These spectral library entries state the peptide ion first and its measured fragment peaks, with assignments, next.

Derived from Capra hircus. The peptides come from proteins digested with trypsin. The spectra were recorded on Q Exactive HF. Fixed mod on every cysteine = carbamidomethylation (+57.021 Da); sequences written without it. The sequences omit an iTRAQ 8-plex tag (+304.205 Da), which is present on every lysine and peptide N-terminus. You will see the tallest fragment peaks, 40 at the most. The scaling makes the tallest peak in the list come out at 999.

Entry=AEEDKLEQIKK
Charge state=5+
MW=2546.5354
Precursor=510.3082
M/Z,I,Annotation
102.055,261,immonium E
139.087,121,
141.091,122,
143.108,91,
145.100,168,
147.109,231,
149.116,135,
153.108,345,
175.119,490,
201.182,375,
203.184,254,
205.190,219,
219.193,243,
221.194,156,
223.201,166,
305.208,290,tag ion
376.246,293,b1
418.293,302,
442.310,230,y2++
451.314,222,y1
474.303,105,
488.315,86,
498.850,109,y3++
501.818,89,
505.289,155,b2
546.353,256,
591.330,451,b5++
602.366,308,
645.418,136,
715.447,999,
728.457,98,
746.466,120,
749.357,155,b4
766.385,111,
801.467,162,
859.544,84,
871.535,188,
873.542,248,
877.552,444,
879.559,191,
Reliability: 0.90

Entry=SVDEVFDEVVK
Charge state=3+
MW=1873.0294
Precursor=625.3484
M/Z,I,Annotation
102.055,245,immonium E
110.072,47,
129.103,42,
139.087,49,
141.091,57,
145.100,63,
147.110,106,
149.117,59,
185.056,50,
201.182,201,
203.184,140,
205.191,111,
217.083,43,int DE-CO
219.193,165,
221.195,126,
223.201,80,
227.425,44,
235.108,73,int FD-CO
245.077,276,int DE
263.103,216,int FD
305.209,106,tag ion
344.145,50,int VDE
374.228,85,
392.147,61,
392.240,190,b1
451.315,582,y1
473.299,52,b2-H2O
491.309,122,b2
550.383,546,y2
606.337,485,b3
649.453,102,y3
707.386,134,a4
734.381,47,
735.378,999,b4
806.454,88,a5
834.447,476,b5
981.519,44,b6
1096.545,195,b7
1097.532,57,
1225.583,86,b8
Reliability: 0.99

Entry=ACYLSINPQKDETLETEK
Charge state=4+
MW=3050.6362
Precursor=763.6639
M/Z,I,Annotation
133.043,175,immonium C(cam)
136.076,922,immonium Y
141.091,149,
143.108,107,
145.100,188,
147.109,351,
149.117,124,
173.129,234,int LS-CO
201.124,162,int LS
201.183,565,
203.184,456,
205.190,264,
219.193,424,
221.194,342,
223.200,201,
226.118,159,int PQ
268.642,164,
304.670,126,
305.209,304,tag ion
376.246,648,b1
387.226,133,
445.269,326,
450.233,134,
451.315,597,y1
508.281,154,a2
536.277,949,b2
580.357,221,y2
608.328,149,
671.344,336,a3
681.406,363,y3
699.340,999,b3
773.440,123,int PQKD
810.449,227,y4
812.423,486,b4
881.447,774,b5-H2O
899.456,515,b5
923.532,123,y5
963.531,230,y11++
994.531,147,b6-H2O
1126.588,165,b7
Reliability: 0.99

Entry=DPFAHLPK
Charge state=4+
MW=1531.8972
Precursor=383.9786
M/Z,I,Annotation
110.071,281,immonium H
138.609,23,
141.091,19,
145.100,19,
147.109,33,
152.607,55,
153.108,999,
162.103,18,
181.108,52,
188.148,23,
190.098,18,
190.152,27,
192.077,20,
192.159,18,
201.182,79,
203.183,69,
205.190,34,
209.104,80,
213.118,28,
217.134,38,
219.192,46,
221.195,33,
223.155,51,
223.199,20,
245.128,40,
251.150,45,
274.687,80,y2++
305.208,27,tag ion
316.165,38,int PFA
322.187,29,int AHL
356.172,65,
420.235,203,b1
425.229,60,
451.314,129,y1
453.224,68,int PFAH
517.288,18,b2
538.314,19,
548.367,201,y2
566.310,19,
735.389,18,b4
Reliability: 0.99

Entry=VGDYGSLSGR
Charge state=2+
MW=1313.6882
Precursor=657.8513
M/Z,I,Annotation
110.071,135,
112.087,107,immonium R-NH3
136.076,233,immonium Y
139.087,67,
141.091,111,
145.101,85,
147.109,193,
158.093,176,y1-NH3
159.104,87,
163.112,92,
175.119,256,y1
201.182,271,
203.184,197,
205.190,90,
215.114,93,y2-NH3
219.193,123,
221.194,92,
232.140,78,y2
302.145,113,y3-NH3
304.225,118,
305.209,112,tag ion
308.123,67,int YGS
319.172,92,y3
376.283,98,a1
404.277,270,b1
432.256,72,y4
519.290,68,y5
576.318,394,
721.367,91,y7-H2O
739.374,999,y7
854.400,108,y8
865.430,71,b6-H2O
883.439,77,b6
911.422,468,y9
992.480,80,
1010.490,779,
1150.579,67,
1168.593,135,
1172.599,114,
1174.608,82,
Reliability: 0.99